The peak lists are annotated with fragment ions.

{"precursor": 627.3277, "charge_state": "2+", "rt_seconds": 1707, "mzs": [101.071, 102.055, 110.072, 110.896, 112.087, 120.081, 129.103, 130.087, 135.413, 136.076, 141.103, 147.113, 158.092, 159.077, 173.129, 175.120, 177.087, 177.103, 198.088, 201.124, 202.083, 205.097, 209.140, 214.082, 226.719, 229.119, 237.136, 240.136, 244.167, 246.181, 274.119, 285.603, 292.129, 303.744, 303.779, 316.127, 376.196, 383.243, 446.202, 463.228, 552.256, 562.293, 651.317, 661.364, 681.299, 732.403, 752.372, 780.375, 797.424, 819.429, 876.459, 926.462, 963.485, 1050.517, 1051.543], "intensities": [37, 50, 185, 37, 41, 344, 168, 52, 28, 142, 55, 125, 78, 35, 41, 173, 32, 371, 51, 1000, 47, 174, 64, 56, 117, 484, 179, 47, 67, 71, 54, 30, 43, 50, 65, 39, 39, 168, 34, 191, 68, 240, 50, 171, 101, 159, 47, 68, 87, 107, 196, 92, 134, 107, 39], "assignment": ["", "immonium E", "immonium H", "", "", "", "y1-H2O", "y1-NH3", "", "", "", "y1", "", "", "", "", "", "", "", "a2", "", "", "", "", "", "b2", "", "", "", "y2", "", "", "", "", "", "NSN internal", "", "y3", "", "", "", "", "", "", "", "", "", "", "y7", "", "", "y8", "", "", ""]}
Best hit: DLVENSNVHVK
Confidence in the match: 0.99
Mods: none; Precursor error: -0.3 ppm; Matched intensity: 37%; Backbone bonds with an ion: 6 of 10; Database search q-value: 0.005; Neutral mass: 1252.641 Da

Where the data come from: Sample origin: Drosophila melanogaster. Protease for the digest: trypsin. Spectra from Q Exactive, fragmentation method HCD.